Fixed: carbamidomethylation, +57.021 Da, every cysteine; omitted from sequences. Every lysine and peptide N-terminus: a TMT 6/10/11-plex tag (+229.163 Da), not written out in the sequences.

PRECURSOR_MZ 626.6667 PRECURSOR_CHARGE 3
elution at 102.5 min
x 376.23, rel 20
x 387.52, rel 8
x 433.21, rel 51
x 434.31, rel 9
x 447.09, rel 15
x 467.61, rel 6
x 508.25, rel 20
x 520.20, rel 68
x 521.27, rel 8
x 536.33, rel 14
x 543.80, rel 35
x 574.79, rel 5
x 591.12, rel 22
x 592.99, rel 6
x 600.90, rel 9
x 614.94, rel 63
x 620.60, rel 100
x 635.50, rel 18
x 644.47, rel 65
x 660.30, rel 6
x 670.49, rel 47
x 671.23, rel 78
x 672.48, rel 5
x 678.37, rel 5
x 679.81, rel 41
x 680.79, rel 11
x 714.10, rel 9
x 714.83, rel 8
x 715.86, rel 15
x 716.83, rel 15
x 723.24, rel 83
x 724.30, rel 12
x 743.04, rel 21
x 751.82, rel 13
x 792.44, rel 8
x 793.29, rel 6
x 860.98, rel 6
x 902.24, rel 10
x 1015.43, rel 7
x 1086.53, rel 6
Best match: DELADEIANSASGK
Match probability: 99%
PTMs: only the fixed ones; Calculated mass: 1876.9784 Da; Source protein: Myosin-10 (Myh10, Q61879); Location: 1711-1724; Precursor neutral mass: 1876.978 Da
Explained peaks:
y1	376.23
y2	433.21
y2+i	434.31
b7(2+)	508.25
y3	520.20
y3+i	521.27
b8(2+)	543.80
y4	591.12
b9(2+)	600.90
precursor-H2O(3+)	620.60
b10-H2O(2+)	635.50
b10(2+)	644.47
y5-H2O	660.30
y5	678.37
b11(2+)	679.81
b12(2+)	723.24
b13-H2O(2+)	743.04
b13(2+)	751.82
y6	792.44
b6	902.24
b7	1015.43
b8	1086.53

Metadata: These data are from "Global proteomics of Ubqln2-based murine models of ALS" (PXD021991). Species in the dataset: Homo sapiens and Mus musculus. Sample conditions: material: hippocampus; tmt channels: Ubqln2 knockout and wild type littermates mixed; method: TMT10-plex SPS-MS3, Orbitrap Fusion; fraction: 9. Digestion: trypsin. The spectra were recorded with CID fragmentation. Low-resolution MS/MS; allow 0.5 m/z on fragment masses.